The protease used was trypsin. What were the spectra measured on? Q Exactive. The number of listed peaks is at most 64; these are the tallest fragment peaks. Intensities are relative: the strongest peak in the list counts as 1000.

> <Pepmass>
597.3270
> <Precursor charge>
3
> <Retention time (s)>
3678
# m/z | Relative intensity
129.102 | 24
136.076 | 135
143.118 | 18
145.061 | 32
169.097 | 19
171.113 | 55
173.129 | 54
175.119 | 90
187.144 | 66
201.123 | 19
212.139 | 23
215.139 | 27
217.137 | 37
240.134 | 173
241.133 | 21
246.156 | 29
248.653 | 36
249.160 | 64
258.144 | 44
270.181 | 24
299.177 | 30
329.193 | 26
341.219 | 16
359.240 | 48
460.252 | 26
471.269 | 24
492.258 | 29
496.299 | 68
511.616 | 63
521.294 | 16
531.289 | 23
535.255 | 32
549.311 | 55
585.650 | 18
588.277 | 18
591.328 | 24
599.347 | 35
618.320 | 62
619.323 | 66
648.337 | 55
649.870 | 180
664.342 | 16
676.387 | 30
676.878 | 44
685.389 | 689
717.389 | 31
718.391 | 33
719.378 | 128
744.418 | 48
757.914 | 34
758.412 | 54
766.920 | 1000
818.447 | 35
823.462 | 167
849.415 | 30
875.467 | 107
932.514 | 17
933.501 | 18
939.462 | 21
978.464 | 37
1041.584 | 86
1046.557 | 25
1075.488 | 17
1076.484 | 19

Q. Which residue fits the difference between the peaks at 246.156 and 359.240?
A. The step is 113.084; leucine or isoleucine (L/I) has residue mass 113.084 and matches it.

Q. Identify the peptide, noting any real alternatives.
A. GSLYATRPSLFTHIAR
Reliability: near certain, 99%

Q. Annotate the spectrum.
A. y1 +R = 175.119, y2 +A = 246.156, y3 +I = 359.240, y4 +H = 496.299, y4++ = 248.653, y5++ +T = 299.177, y6 +F = 744.418, y9 +PSL = 1041.584, y9++ = 521.294, y10++ +R = 599.347, y11++ +T = 649.870, y12++ +A = 685.389, y13++ +Y = 766.920, y13+++ = 511.616, y14++ +L = 823.462, y14+++ = 549.311, b2 +GS = 145.061, b3 +L = 258.144, b10 = 1046.557, y12-H2O++ = 676.387, y12-NH3++ = 676.878, y13-H2O++ = 757.914, y13-NH3++ = 758.412, b3-H2O = 240.134, prec-H2O+++ = 591.328, internal SL-CO = 173.129, internal SL = 201.123, internal ATR = 329.193, internal YATR = 492.258, imm. Y = 136.076